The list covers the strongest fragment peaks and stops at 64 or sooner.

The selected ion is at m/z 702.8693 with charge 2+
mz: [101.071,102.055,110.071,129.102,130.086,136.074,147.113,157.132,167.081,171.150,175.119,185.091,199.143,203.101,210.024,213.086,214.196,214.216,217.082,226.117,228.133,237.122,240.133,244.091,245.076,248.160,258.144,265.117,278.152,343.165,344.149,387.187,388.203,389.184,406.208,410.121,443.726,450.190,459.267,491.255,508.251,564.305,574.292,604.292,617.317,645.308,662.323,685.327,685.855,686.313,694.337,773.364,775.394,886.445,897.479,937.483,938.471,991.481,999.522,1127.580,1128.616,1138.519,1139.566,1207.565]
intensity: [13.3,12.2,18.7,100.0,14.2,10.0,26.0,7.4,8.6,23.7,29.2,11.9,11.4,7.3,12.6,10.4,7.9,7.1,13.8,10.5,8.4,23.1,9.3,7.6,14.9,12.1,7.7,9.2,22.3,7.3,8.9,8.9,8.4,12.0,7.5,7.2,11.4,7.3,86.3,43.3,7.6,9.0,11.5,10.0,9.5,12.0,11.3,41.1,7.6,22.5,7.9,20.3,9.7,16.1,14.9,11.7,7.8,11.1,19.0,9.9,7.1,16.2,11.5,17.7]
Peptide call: AGIEHHQIIQMK
Conf.: high
PTMs: none
Calculated monoisotopic mass: 1403.7344 Da
Error: -7.3 ppm
Matched intensity: 40%
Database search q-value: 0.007
Assignments: 101.071 [a2], 102.055 [Imm-E], 110.071 [Imm-H], 129.102 [y1-H2O], 130.086 [y1-NH3], 147.113 [y1], 278.152 [y2], 387.187 [b7^2+], 389.184 [y3-NH3], 406.208 [y3], 443.726 [b8^2+], 491.255 [b9-H2O^2+], 508.251 [b5], 564.305 [b10^2+], 645.308 [b6], 773.364 [b7], 886.445 [b8], 897.479 [y7], 999.522 [b9], 1127.580 [b10]

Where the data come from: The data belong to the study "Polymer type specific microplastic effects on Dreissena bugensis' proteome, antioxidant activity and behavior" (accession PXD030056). Sampled organism(s): Dreissena rostriformis bugensis. Recorded for this sample: material: digestive gland. Protease used: trypsin. The experiment used Q Exactive HF-X as its mass spectrometer.